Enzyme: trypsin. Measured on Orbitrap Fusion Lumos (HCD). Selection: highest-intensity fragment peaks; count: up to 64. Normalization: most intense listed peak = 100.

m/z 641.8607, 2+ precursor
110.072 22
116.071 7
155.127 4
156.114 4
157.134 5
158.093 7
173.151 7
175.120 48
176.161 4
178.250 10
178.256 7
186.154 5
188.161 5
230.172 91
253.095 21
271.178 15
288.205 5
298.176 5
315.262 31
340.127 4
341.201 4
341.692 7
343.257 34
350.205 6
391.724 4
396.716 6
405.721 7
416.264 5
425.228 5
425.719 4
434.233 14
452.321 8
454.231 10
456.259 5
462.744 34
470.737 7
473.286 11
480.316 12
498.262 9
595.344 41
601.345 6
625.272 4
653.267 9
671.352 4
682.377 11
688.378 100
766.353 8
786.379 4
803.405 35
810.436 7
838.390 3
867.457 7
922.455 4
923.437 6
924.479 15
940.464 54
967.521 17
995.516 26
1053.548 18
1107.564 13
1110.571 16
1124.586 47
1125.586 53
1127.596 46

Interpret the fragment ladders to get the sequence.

The uncharged mass of the precursor at m/z 641.8607 (2+) is 1281.707 Da.

Beginning at water plus a proton (19.018), read the y ions from the C-terminus:
y1 175.120: +156.102 = R
y2 288.205: +113.085 = L/I
y? 416.264: +128.059 = a mass that would fit Q, or A + G
y? 473.286: +57.022 = G
y? 601.345: +128.059 = Q
y? 688.378: +87.033 = S
y? 803.405: +115.027 = D
y? 940.464: +137.059 = H
Delta (MH+ - last y): 342.25 = L/I with the terminal +229.16

b-ion series, N-terminus onward, starting at 1.007 (a proton):
b1 343.257: +342.250 = L/I with the terminal +229.16
b2 480.316: +137.059 = H
b3 595.344: +115.028 = D
b4 682.377: +87.033 = S
b5 810.436: +128.059 = Q
b6 867.457: +57.021 = G
b7 924.479: +57.022 = G
b8 995.516: +71.037 = A
Interval from the last b ion to the full peptide (MH+ less H2O): 269.19 = a mass that would fit L/I + R

Peptide matched to the spectrum: (+229.16)-LHDSQGGAIR, computed mass 1281.699 Da. Caveat: nothing in these steps tells L from I.

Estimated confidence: firm
Identified fragments: 175.120: y1; 288.205: y2; 416.264: y4; 473.286: y5; 601.345: y6; 688.378: y7; 803.405: y8; 940.464: y9; 470.737: y9^2; 343.257: b1; 480.316: b2; 595.344: b3; 682.377: b4; 810.436: b5; 405.721: b5^2; 867.457: b6; 434.233: b6^2; 924.479: b7; 462.744: b7^2; 995.516: b8; 498.262: b8^2; 158.093: y1-17; 271.178: y2-17; 456.259: y5-17; 671.352: y7-17; 786.379: y8-17; 922.455: y9-18; 923.437: y9-17; 396.716: b5-18^2; 425.228: b6-18^2; 425.719: b6-17^2; 454.231: b7-17^2; 315.262: a1; 452.321: a2; 967.521: a8; 253.095: internal HD; 340.127: internal HDS; 110.072: imm H; 230.172: whole tag